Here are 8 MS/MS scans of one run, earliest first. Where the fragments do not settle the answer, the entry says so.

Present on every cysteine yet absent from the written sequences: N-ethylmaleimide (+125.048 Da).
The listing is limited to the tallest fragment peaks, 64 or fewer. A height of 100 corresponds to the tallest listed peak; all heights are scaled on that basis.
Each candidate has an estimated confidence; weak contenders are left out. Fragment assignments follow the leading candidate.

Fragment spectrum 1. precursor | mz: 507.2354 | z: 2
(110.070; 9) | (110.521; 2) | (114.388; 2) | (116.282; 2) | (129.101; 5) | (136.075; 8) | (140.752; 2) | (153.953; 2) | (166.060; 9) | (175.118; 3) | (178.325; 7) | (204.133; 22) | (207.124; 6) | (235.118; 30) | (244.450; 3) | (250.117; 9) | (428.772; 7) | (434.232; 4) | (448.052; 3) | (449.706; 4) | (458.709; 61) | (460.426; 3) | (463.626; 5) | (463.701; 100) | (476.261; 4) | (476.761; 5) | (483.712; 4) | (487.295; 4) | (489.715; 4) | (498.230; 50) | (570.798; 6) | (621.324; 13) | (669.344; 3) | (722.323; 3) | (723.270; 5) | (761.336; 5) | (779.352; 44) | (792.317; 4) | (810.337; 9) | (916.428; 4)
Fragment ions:
y_2 +GK: 204.133
y_8: 722.323
y_9 +G: 779.352
y_10 +H: 916.428
y_10^2: 458.709
b_2 +PH: 235.118
b_9: 810.337
y_1-H2O: 129.101
y_9-H2O: 761.336
y_10-H2O^2: 449.706
b_9-H2O: 792.317
a_2: 207.124
prec-H2O^2: 498.230
immonium H: 110.070
Interpretation: PHGSSGATDGK (60%); or another sequence or form (40%)

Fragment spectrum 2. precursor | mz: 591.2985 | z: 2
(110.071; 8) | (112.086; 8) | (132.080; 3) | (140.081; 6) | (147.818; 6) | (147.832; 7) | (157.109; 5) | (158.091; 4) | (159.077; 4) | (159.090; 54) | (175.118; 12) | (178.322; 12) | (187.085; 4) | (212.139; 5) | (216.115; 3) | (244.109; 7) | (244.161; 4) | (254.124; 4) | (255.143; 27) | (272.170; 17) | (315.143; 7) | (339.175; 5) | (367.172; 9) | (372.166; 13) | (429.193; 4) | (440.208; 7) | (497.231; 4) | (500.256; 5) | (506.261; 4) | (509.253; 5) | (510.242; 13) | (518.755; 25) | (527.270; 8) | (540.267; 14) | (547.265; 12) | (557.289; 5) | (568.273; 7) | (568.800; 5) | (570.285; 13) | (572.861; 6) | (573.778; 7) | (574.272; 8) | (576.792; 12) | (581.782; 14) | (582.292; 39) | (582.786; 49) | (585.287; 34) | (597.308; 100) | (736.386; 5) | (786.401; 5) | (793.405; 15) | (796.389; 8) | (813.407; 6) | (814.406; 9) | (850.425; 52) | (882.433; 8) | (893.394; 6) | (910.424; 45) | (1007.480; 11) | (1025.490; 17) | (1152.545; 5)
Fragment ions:
y_1 +R: 175.118
y_2 +P: 272.170
y_5 +GGN: 500.256
y_6 +P: 597.308
y_10^2: 527.270
b_3 +AGW: 315.143
b_4 +G: 372.166
b_5 +G: 429.193
b_6 +R: 585.287
b_9 +PGG: 796.389
b_10 +N: 910.424
b_11 +P: 1007.480
y_1-H2O: 157.109
y_1-NH3: 158.091
y_2-NH3: 255.143
y_7-NH3: 736.386
y_8-NH3: 793.405
y_9-NH3: 850.425
y_10-NH3^2: 518.755
y_11-NH3^2: 547.265
b_10-NH3: 893.394
a_6: 557.289
a_10: 882.433
prec-H2O^2: 582.292
prec-NH3^2: 582.786
internal-GW: 244.109
immonium R-NH3: 112.086
immonium W: 159.090
Interpretation: AGWGGRPGGNPR (99%)
Calculated monoisotopic mass: 1180.5850 Da; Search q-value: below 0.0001; Termini: one end was not made by the enzyme

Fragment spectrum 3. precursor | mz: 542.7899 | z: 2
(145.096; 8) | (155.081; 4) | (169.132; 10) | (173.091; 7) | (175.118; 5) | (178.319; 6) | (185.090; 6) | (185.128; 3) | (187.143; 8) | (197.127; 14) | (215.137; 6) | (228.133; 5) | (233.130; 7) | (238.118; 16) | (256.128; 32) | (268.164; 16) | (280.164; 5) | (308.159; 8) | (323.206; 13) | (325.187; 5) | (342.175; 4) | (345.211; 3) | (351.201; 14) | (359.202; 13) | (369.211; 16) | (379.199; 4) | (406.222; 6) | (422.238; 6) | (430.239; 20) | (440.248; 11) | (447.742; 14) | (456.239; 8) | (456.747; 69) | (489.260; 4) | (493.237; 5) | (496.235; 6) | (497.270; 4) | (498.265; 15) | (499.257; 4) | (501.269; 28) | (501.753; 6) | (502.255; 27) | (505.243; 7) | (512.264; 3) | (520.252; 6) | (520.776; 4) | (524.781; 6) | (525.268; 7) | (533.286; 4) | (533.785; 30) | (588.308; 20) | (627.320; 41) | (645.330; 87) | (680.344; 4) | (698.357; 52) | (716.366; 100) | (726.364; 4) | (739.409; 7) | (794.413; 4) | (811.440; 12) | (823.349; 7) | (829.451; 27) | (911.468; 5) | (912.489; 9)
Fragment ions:
y_1 +R: 175.118
y_3 +PS: 359.202
y_4 +A: 430.239
y_6 +SA: 588.308
y_7 +G: 645.330
y_8 +A: 716.366
y_9 +L: 829.451
y_10 +T[Dehydrated]: 912.489
y_10^2: 456.747
b_2 +AT: 173.091
b_3 +T[Dehydrated]: 256.128
b_4 +L: 369.211
b_5 +A: 440.248
b_6 +G: 497.270
y_3-NH3: 342.175
y_7-H2O: 627.320
y_8-H2O: 698.357
y_9-H2O: 811.440
y_9-H2O^2: 406.222
y_10-H2O^2: 447.742
y_11-H2O^2: 498.265
b_2-H2O: 155.081
b_3-H2O: 238.118
b_4-H2O: 351.201
b_5-H2O: 422.238
a_2: 145.096
a_3: 228.133
prec-H2O^2: 533.785
internal-T[Dehydrated]L-CO: 169.132
internal-TT[Dehydrated]: 185.090
internal-LA: 185.128
internal-T[Dehydrated]L: 197.127
internal-T[Dehydrated]LA: 268.164
internal-T[Dehydrated]LAG: 325.187
Interpretation: ATT[Dehydrated]LAGSAAPSR (90%)
Calculated monoisotopic mass: 1083.5673 Da; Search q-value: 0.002

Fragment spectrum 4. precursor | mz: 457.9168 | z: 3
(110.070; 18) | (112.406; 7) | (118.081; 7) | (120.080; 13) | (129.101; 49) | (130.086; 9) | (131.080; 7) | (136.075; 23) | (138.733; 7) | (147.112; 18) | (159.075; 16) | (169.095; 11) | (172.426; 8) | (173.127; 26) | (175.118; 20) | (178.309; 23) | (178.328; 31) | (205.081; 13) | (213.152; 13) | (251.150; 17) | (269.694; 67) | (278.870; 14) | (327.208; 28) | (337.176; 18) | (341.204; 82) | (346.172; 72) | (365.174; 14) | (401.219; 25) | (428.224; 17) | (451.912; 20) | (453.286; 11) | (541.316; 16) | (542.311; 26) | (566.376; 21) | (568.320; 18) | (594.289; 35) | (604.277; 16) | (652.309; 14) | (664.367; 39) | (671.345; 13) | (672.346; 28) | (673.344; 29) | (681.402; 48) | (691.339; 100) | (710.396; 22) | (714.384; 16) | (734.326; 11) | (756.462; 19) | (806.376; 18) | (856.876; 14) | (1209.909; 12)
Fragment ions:
y_1 +K: 147.112
y_4 +TQW[Dioxidation]: 594.289
y_5 +P: 691.339
y_5^2: 346.172
y_6 +D: 806.376
b_4: 453.286
b_5 +L: 566.376
b_6 +D: 681.402
b_6^2: 341.204
y_1-H2O: 129.101
y_1-NH3: 130.086
b_6-NH3: 664.367
prec-H2O^3: 451.912
internal-PA: 169.095
Interpretation: RKPALDPTQW[Dioxidation]K (90%)
Calculated monoisotopic mass: 1370.7306 Da; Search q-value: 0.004

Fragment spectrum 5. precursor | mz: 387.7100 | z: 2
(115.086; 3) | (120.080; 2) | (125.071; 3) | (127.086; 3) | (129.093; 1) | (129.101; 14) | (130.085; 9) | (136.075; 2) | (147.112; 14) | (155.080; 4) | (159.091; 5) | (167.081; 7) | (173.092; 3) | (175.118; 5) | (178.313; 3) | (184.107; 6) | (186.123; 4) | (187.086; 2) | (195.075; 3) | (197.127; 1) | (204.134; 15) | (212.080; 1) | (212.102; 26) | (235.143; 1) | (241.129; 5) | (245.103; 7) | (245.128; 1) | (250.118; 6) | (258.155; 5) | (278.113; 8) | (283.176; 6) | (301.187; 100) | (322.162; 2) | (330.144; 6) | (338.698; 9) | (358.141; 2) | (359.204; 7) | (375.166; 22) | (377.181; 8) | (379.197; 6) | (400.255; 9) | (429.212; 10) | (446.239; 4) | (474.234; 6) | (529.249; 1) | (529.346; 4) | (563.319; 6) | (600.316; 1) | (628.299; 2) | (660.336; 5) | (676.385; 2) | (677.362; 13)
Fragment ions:
y_1 +K: 147.112
y_2 +G: 204.134
y_3 +P: 301.187
y_4 +V: 400.255
y_5 +Y: 563.319
y_6 +N: 677.362
b_2 +PN: 212.102
b_3 +Y: 375.166
b_4 +V: 474.234
y_1-H2O: 129.101
y_1-NH3: 130.085
y_2-H2O: 186.123
y_3-H2O: 283.176
y_6-NH3: 660.336
b_2-NH3: 195.075
b_3-NH3: 358.141
a_2: 184.107
a_4: 446.239
prec-NH3^2: 379.197
internal-PG-CO: 127.086
internal-PG: 155.080
internal-VP: 197.127
internal-NY-CO: 250.118
internal-NY: 278.113
internal-NYV: 377.181
immonium Y: 136.075
Interpretation: PNYVPGK (99%)
Calculated monoisotopic mass: 773.4072 Da; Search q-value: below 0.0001; Termini: one end was not made by the enzyme

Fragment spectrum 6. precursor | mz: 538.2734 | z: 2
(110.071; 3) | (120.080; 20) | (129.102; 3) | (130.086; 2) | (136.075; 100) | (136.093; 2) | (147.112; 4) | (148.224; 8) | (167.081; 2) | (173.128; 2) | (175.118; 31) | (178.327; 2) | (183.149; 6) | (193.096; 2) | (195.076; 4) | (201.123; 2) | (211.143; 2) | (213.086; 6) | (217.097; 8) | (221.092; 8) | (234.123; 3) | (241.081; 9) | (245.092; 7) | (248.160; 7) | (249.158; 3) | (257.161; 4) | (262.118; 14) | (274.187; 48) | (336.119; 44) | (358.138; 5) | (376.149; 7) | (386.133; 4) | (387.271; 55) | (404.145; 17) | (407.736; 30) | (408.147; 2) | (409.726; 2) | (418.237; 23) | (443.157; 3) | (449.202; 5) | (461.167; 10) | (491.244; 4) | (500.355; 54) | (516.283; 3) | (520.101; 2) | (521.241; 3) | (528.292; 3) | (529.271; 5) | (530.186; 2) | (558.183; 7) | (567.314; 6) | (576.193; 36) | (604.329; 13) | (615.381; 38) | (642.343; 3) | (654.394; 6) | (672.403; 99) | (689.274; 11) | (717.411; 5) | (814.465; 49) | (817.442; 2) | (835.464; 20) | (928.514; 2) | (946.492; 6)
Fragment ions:
y_1 +R: 175.118
y_2 +V: 274.187
y_3 +I: 387.271
y_4 +L: 500.355
y_5 +D: 615.381
y_6 +G: 672.403
y_7 +Y: 835.464
y_7^2: 418.237
y_8 +E[Dehydrated]: 946.492
b_2 +EE[Dehydrated]: 241.081
b_3 +Y: 404.145
b_4 +G: 461.167
b_5 +D: 576.193
b_6 +L: 689.274
y_2-NH3: 257.161
y_6-H2O: 654.394
y_7-NH3^2: 409.726
b_3-H2O: 386.133
b_4-H2O: 443.157
b_5-H2O: 558.183
a_2: 213.086
a_3: 376.149
prec-H2O^2: 529.271
internal-YG-CO: 193.096
internal-YG: 221.092
internal-YGD: 336.119
internal-YGDL: 449.202
immonium Y: 136.075
Interpretation: EE[Dehydrated]YGDLIVR (55%); or E[Dehydrated]EYGDLIVR (30%)

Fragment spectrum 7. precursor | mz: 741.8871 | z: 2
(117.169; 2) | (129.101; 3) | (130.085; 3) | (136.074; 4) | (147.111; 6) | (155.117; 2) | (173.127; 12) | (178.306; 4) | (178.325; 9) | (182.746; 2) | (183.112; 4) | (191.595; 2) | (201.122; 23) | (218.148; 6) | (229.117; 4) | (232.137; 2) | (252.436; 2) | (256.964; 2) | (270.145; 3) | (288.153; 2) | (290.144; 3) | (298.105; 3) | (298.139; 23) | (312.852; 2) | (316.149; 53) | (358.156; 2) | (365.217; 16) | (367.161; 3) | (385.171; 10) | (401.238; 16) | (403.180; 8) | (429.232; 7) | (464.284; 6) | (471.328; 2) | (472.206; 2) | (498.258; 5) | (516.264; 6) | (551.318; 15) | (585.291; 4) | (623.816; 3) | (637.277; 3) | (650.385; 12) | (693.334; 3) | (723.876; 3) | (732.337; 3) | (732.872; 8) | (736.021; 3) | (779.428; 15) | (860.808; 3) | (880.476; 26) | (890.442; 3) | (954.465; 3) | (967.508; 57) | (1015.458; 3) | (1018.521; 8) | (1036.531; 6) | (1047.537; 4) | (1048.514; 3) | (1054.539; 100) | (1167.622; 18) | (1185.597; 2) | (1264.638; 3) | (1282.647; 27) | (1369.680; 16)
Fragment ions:
y_1 +K: 147.111
y_2 +A: 218.148
y_3 +F: 365.217
y_4 +V: 464.284
y_5 +S: 551.318
y_6 +V: 650.385
y_7 +E: 779.428
y_8 +T: 880.476
y_9 +S: 967.508
y_10 +S: 1054.539
y_11 +L: 1167.622
y_12 +D: 1282.647
y_13 +S: 1369.680
b_2 +LS: 201.122
b_3 +D: 316.149
b_4 +L: 429.232
b_5 +S: 516.264
y_1-H2O: 129.101
y_1-NH3: 130.085
y_10-H2O: 1036.531
y_12-H2O: 1264.638
b_2-H2O: 183.112
b_3-H2O: 298.139
b_5-H2O: 498.258
b_6-H2O: 585.291
a_2: 173.127
a_3: 288.153
a_4: 401.238
prec-H2O^2: 732.872
internal-DL: 229.117
internal-SDLS: 403.180
Interpretation: LSDLSSTEVSVFAK (99%)
Calculated monoisotopic mass: 1481.7613 Da; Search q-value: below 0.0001; Termini: one end was not made by the enzyme

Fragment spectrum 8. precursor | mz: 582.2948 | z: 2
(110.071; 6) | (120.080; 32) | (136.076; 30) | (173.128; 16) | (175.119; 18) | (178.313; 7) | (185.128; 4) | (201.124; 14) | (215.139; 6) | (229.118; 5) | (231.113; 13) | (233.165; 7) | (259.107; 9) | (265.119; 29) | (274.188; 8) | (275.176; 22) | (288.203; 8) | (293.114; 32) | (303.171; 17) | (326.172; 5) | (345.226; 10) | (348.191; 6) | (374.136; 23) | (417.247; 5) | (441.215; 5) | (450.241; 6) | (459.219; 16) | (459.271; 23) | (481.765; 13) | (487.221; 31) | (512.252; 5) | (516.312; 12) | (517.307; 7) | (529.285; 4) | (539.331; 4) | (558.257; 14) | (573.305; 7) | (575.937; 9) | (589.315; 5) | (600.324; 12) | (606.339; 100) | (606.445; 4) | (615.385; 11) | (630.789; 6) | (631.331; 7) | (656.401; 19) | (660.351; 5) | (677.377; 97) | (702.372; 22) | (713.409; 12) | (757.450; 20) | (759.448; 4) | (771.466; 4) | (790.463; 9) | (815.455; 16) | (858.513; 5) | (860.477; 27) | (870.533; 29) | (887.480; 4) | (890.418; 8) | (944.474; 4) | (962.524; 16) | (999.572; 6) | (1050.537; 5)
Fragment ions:
y_1 +R: 175.119
y_2 +V: 274.188
y_3 +A: 345.226
y_4 +N: 459.271
y_5 +F: 606.339
y_6 +A: 677.377
y_7 +L: 790.463
y_8 +D[Dehydrated]: 887.480
b_3 +EFD[Dehydrated]: 374.136
b_4 +L: 487.221
b_5 +A: 558.257
b_8 +FNA: 890.418
y_5-NH3: 589.315
y_6-NH3: 660.351
b_2-H2O: 259.107
internal-LA: 185.128
immonium F: 120.080
Interpretation: EFD[Dehydrated]LAFNAVR (70%); or E[Dehydrated]FDLAFNAVR (15%)

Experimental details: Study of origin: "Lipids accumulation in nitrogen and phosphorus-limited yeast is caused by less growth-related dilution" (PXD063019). Species listed for the study: Yarrowia lipolytica and Rhodotorula toruloides. Experimental condition: strain: IFO0880; material: cells; method: label-free data-dependent acquisition, Orbitrap Fusion Lumos. The peptides result from digestion with trypsin. Fragmentation type: HCD.